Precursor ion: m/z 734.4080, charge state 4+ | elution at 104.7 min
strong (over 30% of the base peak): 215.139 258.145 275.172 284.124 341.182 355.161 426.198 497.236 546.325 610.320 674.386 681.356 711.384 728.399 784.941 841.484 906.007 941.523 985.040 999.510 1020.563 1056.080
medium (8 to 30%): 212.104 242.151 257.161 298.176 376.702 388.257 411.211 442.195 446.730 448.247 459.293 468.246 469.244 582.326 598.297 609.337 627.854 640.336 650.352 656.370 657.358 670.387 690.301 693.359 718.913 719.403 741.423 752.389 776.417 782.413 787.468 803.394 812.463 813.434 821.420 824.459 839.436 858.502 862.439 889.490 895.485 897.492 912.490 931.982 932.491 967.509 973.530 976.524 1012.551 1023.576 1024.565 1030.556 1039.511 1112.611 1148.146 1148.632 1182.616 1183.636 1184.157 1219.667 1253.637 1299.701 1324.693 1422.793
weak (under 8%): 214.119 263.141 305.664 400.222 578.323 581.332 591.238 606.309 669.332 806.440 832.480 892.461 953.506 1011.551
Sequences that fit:
- LTPGEAAALAASAELLRPATGDALQSALQK	high
Modifications: none
Chemical formula: C127H216N36O43
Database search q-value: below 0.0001
From protein: Uncharacterized protein (MXAN_1360, Q1DCK6)
Neutral mass: 2933.603 Da
Peaks accounted for:
y2: 275.172
y3: 388.257
y4: 459.293
y5: 546.325
y6: 674.386
y7: 787.468
y8: 858.502
y9: 973.530
y10: 1030.556
y13: 1299.701
y13++: 650.352
y14++: 728.399
y15++: 784.941
y16++: 841.484
y17++: 906.007
y18++: 941.523
y19++: 985.040
y20++: 1020.563
y21++: 1056.080
y22++: 1112.611
y23++: 1148.146
b2: 215.139
b7: 640.336
b9: 824.459
b10: 895.485
b14: 1253.637
y2-H2O: 257.161
y2-NH3: 258.145
y6-H2O: 656.370
y6-NH3: 657.358
y10-H2O: 1012.551
y14-H2O++: 719.403
y15-NH3++: 776.417
y16-H2O++: 832.480
y17-NH3++: 897.492
y19-NH3++: 976.524
y20-H2O++: 1011.551
b8-H2O: 693.359
b9-H2O: 806.440
int AAA: 214.119
int LQ: 242.151
int PGE: 284.124
int PGEA: 355.161
int ALQS: 400.222
int PGEAA: 426.198
int PATGD: 442.195
int PGEAAA: 497.236

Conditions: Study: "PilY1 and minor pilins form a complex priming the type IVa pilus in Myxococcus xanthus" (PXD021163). The sample analysed here came from Myxococcus xanthus DK 1622. The digest was prepared with trypsin. Spectrometer: Q Exactive.